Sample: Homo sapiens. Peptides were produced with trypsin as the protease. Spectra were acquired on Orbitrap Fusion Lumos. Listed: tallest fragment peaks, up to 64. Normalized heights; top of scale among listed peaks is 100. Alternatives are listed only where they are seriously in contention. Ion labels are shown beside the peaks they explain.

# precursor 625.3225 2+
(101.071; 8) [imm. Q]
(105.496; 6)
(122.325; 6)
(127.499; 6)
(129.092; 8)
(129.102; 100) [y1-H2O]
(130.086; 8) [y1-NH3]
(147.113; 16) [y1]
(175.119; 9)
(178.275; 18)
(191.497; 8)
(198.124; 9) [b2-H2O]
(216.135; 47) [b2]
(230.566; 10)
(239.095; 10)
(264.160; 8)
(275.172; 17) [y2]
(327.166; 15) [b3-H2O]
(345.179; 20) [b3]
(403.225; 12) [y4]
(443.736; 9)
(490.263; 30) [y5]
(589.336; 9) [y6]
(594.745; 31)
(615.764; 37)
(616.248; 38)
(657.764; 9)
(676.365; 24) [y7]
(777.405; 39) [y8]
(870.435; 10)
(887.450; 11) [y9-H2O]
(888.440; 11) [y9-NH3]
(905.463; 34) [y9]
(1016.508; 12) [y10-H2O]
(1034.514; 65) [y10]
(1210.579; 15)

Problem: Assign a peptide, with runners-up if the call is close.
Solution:
- SKEQTSVSGAQK, probability 0.99

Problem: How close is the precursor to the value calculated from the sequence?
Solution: The calculated m/z equals 625.3228; accordingly, the error equals -0.4 ppm.

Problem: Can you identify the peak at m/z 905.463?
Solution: The ion y9 gives the peak at m/z 905.463; it corresponds to the last 9 residues (QTSVSGAQK), charge 1+.

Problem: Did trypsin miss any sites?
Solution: Yes, 1: after K2.

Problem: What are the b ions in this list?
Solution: b2 and b3.